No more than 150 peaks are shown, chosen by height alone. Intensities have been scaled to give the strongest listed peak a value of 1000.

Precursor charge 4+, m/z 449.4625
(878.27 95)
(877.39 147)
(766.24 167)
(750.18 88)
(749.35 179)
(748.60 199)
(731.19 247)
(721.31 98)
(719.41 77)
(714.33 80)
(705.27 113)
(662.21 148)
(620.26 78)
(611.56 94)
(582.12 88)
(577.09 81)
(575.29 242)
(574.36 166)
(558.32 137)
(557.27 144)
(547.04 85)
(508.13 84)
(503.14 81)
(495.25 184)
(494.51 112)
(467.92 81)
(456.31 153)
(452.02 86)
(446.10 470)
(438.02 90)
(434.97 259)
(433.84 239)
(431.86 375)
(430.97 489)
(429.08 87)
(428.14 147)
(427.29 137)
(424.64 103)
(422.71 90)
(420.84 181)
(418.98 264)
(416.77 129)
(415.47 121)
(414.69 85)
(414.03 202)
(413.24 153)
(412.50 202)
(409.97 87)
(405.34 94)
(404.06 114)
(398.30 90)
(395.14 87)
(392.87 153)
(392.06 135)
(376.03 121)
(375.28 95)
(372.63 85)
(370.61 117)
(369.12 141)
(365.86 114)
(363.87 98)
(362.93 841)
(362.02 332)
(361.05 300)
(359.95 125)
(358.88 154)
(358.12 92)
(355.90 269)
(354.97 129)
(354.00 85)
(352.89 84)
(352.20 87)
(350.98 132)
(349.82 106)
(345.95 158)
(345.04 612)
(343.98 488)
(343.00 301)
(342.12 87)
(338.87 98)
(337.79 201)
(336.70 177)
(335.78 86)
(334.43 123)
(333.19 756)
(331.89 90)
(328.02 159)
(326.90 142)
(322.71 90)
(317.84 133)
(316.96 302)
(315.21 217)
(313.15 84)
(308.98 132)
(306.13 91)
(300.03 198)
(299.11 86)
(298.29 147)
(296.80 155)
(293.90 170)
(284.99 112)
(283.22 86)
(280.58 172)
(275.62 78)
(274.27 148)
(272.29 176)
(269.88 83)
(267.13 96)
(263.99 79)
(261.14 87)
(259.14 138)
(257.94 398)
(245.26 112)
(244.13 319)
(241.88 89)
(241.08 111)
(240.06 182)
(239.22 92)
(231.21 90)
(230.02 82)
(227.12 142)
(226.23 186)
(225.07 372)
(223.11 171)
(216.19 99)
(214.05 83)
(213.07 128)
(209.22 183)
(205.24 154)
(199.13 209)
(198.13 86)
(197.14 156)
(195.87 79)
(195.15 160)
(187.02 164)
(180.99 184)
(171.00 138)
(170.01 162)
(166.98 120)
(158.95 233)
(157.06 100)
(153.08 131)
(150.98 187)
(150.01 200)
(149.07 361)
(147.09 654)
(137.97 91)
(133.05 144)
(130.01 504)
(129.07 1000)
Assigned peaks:
y1-18: 129.07
y1: 147.09
b2: 316.96
y3: 333.19
y4 or b3: 446.10
y5: 574.36
b5: 662.21
b7: 877.39
b7 isotope: 878.27
ID: C(+57.02)REESSKQESQLGEK
Certainty: firm, 98%
Share of listed intensity explained: 14% | Cleavages seen: 6 of 14 | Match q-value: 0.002 | Precursor neutral mass: 1793.821 Da | Order taken from the database: C1-R2, E3-S5, S6-K7, Q8-S10, Q11-L12, G13-E14

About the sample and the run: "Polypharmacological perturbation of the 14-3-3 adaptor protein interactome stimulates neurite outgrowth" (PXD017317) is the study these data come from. This one is from Rattus norvegicus. Proteins were cut into peptides with trypsin. Acquisition instrument: Orbitrap Fusion. Fragment m/z values are accurate only to about 0.5.